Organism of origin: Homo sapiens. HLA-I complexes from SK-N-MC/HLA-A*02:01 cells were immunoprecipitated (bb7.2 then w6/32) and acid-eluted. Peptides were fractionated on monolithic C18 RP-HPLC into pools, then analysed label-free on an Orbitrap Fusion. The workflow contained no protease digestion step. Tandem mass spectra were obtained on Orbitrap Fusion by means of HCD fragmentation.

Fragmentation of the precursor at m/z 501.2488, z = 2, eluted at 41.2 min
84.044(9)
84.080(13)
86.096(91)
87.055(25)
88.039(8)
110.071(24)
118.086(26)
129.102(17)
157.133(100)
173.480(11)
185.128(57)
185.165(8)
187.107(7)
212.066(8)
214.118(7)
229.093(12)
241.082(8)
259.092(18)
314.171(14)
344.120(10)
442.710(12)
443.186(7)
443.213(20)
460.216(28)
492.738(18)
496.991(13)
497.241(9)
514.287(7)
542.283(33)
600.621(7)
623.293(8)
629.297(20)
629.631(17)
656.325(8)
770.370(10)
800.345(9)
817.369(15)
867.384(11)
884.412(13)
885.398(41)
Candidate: AIEEVNNNV
P(correct): 0.99
Modifications: none; Calculated mass: 1000.4825 Da; Share of listed intensity explained: 70%; Backbone bonds with an ion: 7 of 8; Observed mass: 1000.483 Da; Order taken from the database: A1-I2
Labelled peaks: {"84.04": "imm. E-18", "86.10": "imm. L/I", "87.06": "imm. N", "118.09": "y1", "157.13": "a2", "185.13": "b2", "214.12": "y2-18", "229.09": "internal NN", "241.08": "internal EE-18", "259.09": "internal EE", "314.17": "b3", "443.19": "y4-17", "443.21": "b4", "460.22": "y4", "492.74": "prec-17(2+)", "514.29": "a5", "542.28": "b5", "656.33": "b6", "770.37": "b7", "800.35": "y7-17", "817.37": "y7", "867.38": "b8-17", "884.41": "b8"}